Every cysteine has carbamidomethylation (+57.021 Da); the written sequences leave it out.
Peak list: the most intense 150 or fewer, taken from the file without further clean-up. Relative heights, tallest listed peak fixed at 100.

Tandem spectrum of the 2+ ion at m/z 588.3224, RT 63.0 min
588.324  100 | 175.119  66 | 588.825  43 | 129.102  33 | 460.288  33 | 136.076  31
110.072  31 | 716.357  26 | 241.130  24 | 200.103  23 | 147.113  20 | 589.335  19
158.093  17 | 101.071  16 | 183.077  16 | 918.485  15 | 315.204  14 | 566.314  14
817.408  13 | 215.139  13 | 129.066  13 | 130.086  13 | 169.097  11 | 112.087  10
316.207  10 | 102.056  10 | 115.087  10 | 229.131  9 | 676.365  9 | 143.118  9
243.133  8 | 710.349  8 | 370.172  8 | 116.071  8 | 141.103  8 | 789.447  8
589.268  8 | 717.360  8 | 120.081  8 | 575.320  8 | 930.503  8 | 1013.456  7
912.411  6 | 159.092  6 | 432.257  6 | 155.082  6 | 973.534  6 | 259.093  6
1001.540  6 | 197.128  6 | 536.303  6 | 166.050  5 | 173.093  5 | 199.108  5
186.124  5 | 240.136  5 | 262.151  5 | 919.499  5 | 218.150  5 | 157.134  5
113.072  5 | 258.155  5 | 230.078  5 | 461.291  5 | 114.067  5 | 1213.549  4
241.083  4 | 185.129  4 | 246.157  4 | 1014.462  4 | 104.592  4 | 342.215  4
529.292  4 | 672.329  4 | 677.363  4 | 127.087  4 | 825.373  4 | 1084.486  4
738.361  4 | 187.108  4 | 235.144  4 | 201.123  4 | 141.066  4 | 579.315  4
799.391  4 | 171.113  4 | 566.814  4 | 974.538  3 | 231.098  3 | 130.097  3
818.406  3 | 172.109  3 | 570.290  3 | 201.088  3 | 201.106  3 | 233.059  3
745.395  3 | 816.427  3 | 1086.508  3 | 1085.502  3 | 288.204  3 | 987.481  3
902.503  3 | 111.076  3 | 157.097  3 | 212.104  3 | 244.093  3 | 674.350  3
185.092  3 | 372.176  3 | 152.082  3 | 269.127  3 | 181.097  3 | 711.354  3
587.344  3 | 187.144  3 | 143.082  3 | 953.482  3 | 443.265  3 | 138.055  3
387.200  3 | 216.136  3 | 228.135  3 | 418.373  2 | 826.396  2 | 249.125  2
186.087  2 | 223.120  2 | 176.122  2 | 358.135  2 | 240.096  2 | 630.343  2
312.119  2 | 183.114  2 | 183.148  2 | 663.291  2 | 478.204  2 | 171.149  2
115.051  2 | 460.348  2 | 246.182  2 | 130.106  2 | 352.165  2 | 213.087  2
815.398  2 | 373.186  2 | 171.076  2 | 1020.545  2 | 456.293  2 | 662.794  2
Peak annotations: 175.12 = y1 +R; 246.16 = y2 +A; 460.29 = y4 +TL; 575.32 = y5 +D; 676.37 = y6 +T; 789.45 = y7 +L; 918.49 = y8 +E; 258.16 = b2 +TR; 387.20 = b3 +E; 716.36 = b6 +LTD; 817.41 = b7 +T; 930.50 = b8 +L; 1001.54 = b9 +A; 158.09 = y1-17; 229.13 = y2-17; 342.22 = y3-17; 443.27 = y4-17; 529.29 = y9-17^2+; 241.13 = b2-17; 370.17 = b3-17; 799.39 = b7-18; 902.50 = a8; 973.53 = a9; 579.32 = precursor-18^2+; 588.32 = precursor^2+; 102.06 = imm(E); 112.09 = imm(R-17); 176.12 = y1 iso1; 461.29 = y4 iso1; 588.83 = precursor^2+ iso1; 677.36 = y6 iso1; 717.36 = b6 iso1; 818.41 = b7 iso1; 974.54 = a9 iso1
Potential peptides:
  TRELTDTLAR, very strong
Calculated mass: 1174.6306 Da; Error: -0.3 ppm; Share of listed intensity explained: 42%; Bonds covered: 8 of 9; Protein: ABC transporter, substrate-binding protein, family 7 (L490_2798, A0ABR4RKG5); Residues: 268-277; Organism: Bordetella bronchiseptica; Neutral mass: 1174.630 Da

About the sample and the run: This sample is of Bordetella bronchiseptica origin. Recorded for this sample: material: cells; medium: Stainer-Scholte medium. The protease used was trypsin. MS used: Q Exactive.